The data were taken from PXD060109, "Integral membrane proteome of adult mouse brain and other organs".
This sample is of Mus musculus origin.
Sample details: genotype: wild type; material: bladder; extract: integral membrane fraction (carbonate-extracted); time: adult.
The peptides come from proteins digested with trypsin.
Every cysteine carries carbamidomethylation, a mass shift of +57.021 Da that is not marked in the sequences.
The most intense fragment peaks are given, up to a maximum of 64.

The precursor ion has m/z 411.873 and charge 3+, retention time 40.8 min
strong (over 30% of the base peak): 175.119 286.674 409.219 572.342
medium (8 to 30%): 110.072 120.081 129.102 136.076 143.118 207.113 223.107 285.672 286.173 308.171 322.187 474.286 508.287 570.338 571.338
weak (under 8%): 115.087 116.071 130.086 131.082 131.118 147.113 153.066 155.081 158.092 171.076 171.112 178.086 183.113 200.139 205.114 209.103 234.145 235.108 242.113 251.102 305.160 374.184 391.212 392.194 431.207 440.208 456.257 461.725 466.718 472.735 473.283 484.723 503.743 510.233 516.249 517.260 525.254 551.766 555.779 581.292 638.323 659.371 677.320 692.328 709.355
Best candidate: none found
Neutral mass: 1232.597 Da